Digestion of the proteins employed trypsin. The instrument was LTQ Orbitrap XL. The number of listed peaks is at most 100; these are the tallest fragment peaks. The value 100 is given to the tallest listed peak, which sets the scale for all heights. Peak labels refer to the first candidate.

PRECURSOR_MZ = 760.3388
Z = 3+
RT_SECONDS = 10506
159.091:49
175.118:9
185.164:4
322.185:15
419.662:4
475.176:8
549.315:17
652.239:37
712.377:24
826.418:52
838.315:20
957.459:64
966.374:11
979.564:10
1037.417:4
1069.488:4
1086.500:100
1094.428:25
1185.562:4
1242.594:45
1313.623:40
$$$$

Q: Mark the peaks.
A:
y8 1086.500
y7 957.459
y6 826.418
imm. W 159.091
y10 1242.594
y11 1313.623
b6 652.239
b10 1094.428
y5 712.377
b7 838.315
y4 549.315
y2 322.185
b8 966.374
y1 175.118
b8-NH3^2+ 475.176
b7^2+ 419.662
y9 1185.562
b9 1037.417
y8-NH3 1069.488

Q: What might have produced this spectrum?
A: GHNNNDWQAGVEMNYNLFR
Reliability: high

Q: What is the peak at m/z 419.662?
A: m/z: 419.662 | Ion: b7^2+ | Description: the first 7 residues (GHNNNDW), charge 2+